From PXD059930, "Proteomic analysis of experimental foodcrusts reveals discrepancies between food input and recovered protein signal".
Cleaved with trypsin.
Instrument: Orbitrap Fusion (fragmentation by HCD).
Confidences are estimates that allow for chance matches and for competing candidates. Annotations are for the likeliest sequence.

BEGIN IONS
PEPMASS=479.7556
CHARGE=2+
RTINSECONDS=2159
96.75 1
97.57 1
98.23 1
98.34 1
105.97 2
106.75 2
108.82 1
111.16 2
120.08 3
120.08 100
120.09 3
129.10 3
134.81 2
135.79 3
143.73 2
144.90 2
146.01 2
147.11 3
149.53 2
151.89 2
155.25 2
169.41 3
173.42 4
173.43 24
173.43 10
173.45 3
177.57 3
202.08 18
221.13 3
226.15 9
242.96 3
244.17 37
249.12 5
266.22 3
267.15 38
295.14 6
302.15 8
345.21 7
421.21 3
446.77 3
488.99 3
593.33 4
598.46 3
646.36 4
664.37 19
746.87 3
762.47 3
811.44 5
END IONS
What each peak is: y1+ = 147.11; y2+ = 244.17; y3+ = 345.21; y5+ = 593.33; y6+ = 664.37; y7+ = 811.44; b2+ = 295.14; y1-H2O+ = 129.10; y2-H2O+ = 226.15; y6-H2O+ = 646.36; a2+ = 267.15; TF-CO internal = 221.13; TF internal = 249.12; ATFT internal = 421.21; imm F = 120.08
Match: FFATFTPK
Assignment confidence: firm
Chemical formula: C49H67N9O11
Calculated monoisotopic mass: 957.4960 Da
Precursor mass error: +0.7 ppm
Intensity explained: 66%
Precursor neutral mass: 957.497 Da
Residues whose order the peaks leave open: T4-F5